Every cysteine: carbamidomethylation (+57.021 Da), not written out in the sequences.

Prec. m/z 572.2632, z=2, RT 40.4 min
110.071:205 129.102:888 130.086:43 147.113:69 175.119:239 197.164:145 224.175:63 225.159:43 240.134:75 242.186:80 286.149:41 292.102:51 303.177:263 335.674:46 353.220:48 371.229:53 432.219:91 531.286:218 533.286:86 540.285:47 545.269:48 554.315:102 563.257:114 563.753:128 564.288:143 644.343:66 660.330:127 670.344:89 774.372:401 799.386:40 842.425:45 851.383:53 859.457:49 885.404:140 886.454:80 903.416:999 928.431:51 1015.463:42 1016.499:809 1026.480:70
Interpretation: QSEEHNMLR (0.99)
Formula: C45H74N16O17S
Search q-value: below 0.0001
Matched peaks:
175.119	y1+
533.286	y4+
670.344	y5+
335.674	y5++
799.386	y6+
928.431	y7+
1015.463	y8+
563.257	precursor-H2O++
563.753	precursor-NH3++
110.071	Imm-H
Probable second peptide in the scan: KLENEVEQR, charge 2, m/z 572.80; its peaks: b2+ 242.186, y2+ 303.177, b3+ 371.229, y3+ 432.219, y4+ 531.286, y5+ 660.330, y6+ 774.372, b7+ 842.425, y7+ 903.416, y8+ 1016.499

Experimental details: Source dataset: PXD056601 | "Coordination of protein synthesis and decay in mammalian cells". Sample from Mus musculus. Digestion protease: trypsin. Fragment spectra were generated by HCD and measured on Orbitrap Exploris 480.